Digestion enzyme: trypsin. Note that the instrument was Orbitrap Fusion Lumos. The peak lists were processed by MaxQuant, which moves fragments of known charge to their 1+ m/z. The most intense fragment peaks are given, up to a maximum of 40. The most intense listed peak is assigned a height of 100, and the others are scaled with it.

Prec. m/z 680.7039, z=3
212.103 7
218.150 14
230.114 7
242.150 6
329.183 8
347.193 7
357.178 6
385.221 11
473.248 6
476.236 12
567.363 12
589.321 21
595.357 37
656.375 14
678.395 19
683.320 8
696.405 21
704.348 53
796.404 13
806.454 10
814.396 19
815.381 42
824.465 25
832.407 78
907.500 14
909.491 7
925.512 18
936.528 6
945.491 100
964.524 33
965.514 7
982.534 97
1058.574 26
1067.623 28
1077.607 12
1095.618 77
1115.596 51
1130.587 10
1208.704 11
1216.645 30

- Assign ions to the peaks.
  y8 (945.491), b9 (982.534), y7 (832.407), b10 (1095.618), y6 (704.348), y10 (1115.596), y7-NH3 (815.381), b5 (595.357), b9-H2O (964.524), y11 (1216.645), a10 (1067.623), y9 (1058.574), b7 (824.465), b6 (696.405), y5 (589.321), y7-H2O (814.396), b6-H2O (678.395), b8 (925.512), b8-H2O (907.500), y2 (218.150), y4 (476.236), a5 (567.363), b10-H2O (1077.607), b11 (1208.704), b3 (385.221), b7-H2O (806.454), y3-H2O (329.183), b9-NH3 (965.514), y3 (347.193), int TQ (230.114), int TQ-H2O (212.103), int LQ (242.150), y8++ (473.248), int LQD (357.178)

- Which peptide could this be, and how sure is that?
  IRDPLTQTGLLQDLEEAK (99%)

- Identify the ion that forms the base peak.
  m/z: 945.491 | Ion: y8 | Description: the last 8 residues (LQDLEEAK), charge 1+

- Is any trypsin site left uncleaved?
  The number of missed sites is 1: after R2.

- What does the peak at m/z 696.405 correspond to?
  That's b6 at m/z 696.405, in other words the first 6 residues (IRDPLT), charge 1+.